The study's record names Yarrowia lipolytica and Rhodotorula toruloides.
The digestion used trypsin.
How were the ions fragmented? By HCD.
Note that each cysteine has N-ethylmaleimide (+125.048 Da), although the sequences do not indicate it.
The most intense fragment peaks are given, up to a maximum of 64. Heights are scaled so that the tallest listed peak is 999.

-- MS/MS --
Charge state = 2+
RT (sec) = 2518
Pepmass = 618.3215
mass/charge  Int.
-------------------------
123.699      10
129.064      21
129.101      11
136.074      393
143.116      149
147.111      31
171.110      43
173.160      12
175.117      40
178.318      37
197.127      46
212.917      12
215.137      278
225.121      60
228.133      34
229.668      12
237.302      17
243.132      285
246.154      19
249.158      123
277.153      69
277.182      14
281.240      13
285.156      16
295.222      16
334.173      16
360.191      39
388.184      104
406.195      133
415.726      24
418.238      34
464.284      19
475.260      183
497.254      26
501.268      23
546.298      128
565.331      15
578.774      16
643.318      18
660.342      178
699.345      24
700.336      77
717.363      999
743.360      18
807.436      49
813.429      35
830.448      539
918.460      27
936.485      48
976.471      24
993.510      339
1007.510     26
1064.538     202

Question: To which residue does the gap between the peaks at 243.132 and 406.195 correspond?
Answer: Observed difference: 163.063. Matching residue: tyrosine (Y). Residue mass: 163.063.

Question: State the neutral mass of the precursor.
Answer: Evaluating 2 × (m/z − 1.00728) gives 1234.628 Da.

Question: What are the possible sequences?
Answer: ELYLGNAGTAAR (very strong)

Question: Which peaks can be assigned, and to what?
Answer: 129.064 int(AG), 136.074 imm(Y), 143.116 int(LG-CO), 171.110 int(LG), 175.117 y1, 215.137 a2, 225.121 b2-H2O, 243.132 b2, 246.154 y2, 249.158 int(LY-CO), 277.153 int(LY), 285.156 int(LGN), 334.173 int(YLG), 388.184 b3-H2O, 406.195 b3, 415.726 y9^2, 418.238 y4, 475.260 y5, 497.254 y10^2, 501.268 b4-H2O, 546.298 y6, 643.318 y7-NH3, 660.342 y7, 699.345 y8-H2O, 700.336 y8-NH3, 717.363 y8, 743.360 b7-H2O, 813.429 y9-NH3, 830.448 y9, 976.471 y10-NH3, 993.510 y10

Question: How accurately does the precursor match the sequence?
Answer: -1.7 ppm, based on a calculated m/z of 618.3226.

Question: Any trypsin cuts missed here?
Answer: None were missed.

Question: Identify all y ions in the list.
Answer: y1, y2, y4, y5, y6, y7, y8, y9 and y10.

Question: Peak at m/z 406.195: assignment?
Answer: The ion observed at m/z 406.195 is b3. It represents the first 3 residues (ELY), charge 1+.